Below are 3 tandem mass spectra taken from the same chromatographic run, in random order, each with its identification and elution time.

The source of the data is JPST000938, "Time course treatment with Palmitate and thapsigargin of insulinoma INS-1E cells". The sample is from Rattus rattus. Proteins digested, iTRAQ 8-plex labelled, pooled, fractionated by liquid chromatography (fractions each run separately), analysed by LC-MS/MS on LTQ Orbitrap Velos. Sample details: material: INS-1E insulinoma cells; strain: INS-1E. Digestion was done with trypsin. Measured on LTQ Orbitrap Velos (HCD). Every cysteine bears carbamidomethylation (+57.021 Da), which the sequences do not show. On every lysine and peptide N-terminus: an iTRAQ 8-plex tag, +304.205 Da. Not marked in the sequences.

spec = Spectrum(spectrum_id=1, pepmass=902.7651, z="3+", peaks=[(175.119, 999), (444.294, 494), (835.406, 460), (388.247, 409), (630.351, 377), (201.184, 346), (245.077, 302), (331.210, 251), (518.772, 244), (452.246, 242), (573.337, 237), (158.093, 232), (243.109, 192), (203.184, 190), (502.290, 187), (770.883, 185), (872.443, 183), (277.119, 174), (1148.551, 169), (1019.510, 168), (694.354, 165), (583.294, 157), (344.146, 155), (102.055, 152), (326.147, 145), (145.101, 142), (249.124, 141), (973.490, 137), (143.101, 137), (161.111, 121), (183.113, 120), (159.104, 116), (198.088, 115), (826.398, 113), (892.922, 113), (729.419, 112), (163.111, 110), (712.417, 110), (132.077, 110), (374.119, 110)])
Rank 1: M[Oxidation]NQVEDEVFEEFCREIGVR (confidence 99%)
Ion assignments: 175.119 is y1; 331.210 is y3; 444.294 is y4; 573.337 is y5; 518.772 is y8++; 583.294 is y9++; 770.883 is y12++; 835.406 is y13++; 892.922 is y14++; 452.246 is b1; 694.354 is b3; 158.093 is y1-NH3; 712.417 is y6-NH3; 872.443 is y7-NH3; 826.398 is y13-H2O++; 502.290 is b2-CH4SO; 630.351 is b3-CH4SO; 729.419 is b4-CH4SO; 973.490 is b6-CH4SO; 243.109 is int NQ; 245.077 is int ED; 249.124 is int FE-CO; 277.119 is int FE; 344.146 is int VED; 374.119 is int EDE; 102.055 is imm(E)
Recorded at 61.2 min

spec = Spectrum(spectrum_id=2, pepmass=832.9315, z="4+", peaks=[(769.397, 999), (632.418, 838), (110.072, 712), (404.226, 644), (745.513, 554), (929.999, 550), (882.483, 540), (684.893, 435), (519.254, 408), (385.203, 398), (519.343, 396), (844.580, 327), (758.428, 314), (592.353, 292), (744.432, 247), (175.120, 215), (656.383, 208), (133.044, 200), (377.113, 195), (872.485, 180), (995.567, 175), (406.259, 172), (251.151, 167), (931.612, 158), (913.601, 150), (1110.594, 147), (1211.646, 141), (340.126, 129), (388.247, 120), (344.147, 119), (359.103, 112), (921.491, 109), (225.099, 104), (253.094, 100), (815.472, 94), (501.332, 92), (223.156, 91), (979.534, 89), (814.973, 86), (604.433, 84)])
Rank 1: TLLIVSHDQGFLDDVCTDIIHLDTQR (confidence 99%)
Ion assignments: 175.120 is y1; 404.226 is y3; 519.254 is y4; 769.397 is y6; 385.203 is y6++; 882.483 is y7; 995.567 is y8; 1110.594 is y9; 1211.646 is y10; 406.259 is b1; 519.343 is b2; 745.513 is b4; 844.580 is b5; 931.612 is b6; 592.353 is b8++; 656.383 is b9++; 684.893 is b10++; 758.428 is b11++; 814.973 is b12++; 872.485 is b13++; 929.999 is b14++; 979.534 is b15++; 501.332 is b2-H2O; 913.601 is b6-H2O; 921.491 is b14-NH3++; 604.433 is a3; 223.156 is int IH-CO; 225.099 is int SH; 251.151 is int IH; 253.094 is int HD; 340.126 is int SHD; 344.147 is int LDD; 359.103 is int CTD-H2O; 377.113 is int CTD; 110.072 is imm(H); 133.044 is imm(C(cam)); 815.472 is b12++ isotope
Recorded at 63.1 min

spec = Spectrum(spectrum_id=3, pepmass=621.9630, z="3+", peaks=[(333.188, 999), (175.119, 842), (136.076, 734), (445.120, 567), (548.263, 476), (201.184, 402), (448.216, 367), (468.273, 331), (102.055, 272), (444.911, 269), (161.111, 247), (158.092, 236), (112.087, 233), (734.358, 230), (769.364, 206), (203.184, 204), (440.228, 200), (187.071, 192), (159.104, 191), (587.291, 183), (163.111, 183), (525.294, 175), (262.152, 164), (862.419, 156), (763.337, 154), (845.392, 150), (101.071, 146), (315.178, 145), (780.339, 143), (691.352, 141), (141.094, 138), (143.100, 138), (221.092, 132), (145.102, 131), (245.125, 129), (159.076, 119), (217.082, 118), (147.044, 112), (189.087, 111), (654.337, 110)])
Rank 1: YGEDSEQFRDASR (confidence 99%)
Ion assignments: 175.119 is y1; 262.152 is y2; 333.188 is y3; 448.216 is y4; 440.228 is y7++; 548.263 is y9++; 468.273 is b1; 525.294 is b2; 654.337 is b3; 769.364 is b4; 845.392 is b12++; 158.092 is y1-NH3; 245.125 is y2-NH3; 315.178 is y3-H2O; 587.291 is y5-NH3; 734.358 is y6-NH3; 862.419 is y7-NH3; 159.076 is int AS; 187.071 is int GE; 189.087 is int SE-CO; 217.082 is int SE; 101.071 is imm(Q); 102.055 is imm(E); 112.087 is imm(R-NH3); 136.076 is imm(Y)
Recorded at 25.5 min